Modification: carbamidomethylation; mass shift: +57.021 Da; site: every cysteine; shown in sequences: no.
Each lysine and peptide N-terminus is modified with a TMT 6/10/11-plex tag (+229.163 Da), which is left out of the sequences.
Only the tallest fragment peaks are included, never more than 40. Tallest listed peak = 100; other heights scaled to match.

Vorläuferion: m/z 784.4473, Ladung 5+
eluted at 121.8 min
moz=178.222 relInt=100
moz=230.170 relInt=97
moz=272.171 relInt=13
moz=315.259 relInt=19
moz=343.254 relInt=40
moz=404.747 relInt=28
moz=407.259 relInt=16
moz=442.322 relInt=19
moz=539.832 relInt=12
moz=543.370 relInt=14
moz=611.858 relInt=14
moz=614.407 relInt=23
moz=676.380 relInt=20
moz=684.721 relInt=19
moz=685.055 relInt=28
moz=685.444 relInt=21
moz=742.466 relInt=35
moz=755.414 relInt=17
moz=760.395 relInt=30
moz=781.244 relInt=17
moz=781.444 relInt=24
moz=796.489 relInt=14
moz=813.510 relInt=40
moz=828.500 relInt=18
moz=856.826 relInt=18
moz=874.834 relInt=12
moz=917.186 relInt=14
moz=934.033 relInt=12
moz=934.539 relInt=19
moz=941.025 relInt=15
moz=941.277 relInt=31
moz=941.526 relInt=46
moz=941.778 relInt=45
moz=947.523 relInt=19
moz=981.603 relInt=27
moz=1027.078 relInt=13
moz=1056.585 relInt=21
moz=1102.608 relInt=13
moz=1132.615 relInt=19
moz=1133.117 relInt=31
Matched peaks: 230.170 is tag ion | 272.171 is y2 | 315.259 is a1 | 343.254 is b1 | 407.259 is y5^2+ | 442.322 is b2 | 539.832 is y8^2+ | 543.370 is b3 | 611.858 is y10^2+ | 614.407 is b4 | 676.380 is y11^2+ | 684.721 is y15^3+ | 685.055 is y15^3+ isotope | 685.444 is b5 | 742.466 is b6 | 755.414 is y17^3+ | 796.489 is y5-17 | 813.510 is b7 | 917.186 is y19^3+ | 934.033 is b14^2+ | 934.539 is b14^2+ isotope | 947.523 is b21^3+ | 981.603 is y7 | 1056.585 is b9 | 1132.615 is y17^2+ | 1133.117 is y17^2+ isotope
Likeliest peptide: IVTAAGAENIQKPDEKVDESGPPAPSKPR
Chance of being right: 99%
Explained intensity: 60%
Backbone bonds with an ion: 17 of 28
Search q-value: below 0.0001
Observed mass: 3917.200 Da
Order not fixed by the main ion series: E8-N9, Q11-K12, P13-D14, E15-D18, S20-G21, P23-A24, P25-K27, P28-R29

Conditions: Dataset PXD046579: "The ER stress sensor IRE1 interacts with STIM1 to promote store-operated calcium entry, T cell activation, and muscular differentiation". The sample comes from Mus musculus. Experimental condition: strain: mouse embryonic fibroblasts; material: cells; medium: 25 mM glucose medium; extract: Fe-NTA phosphopeptide enrichment; mixed genotypes: IRE1 knockout and IRE1 knockout with IRE1-HA re-expression. Enzyme: trypsin. Fragmentation: HCD; instrument: Orbitrap Fusion Lumos.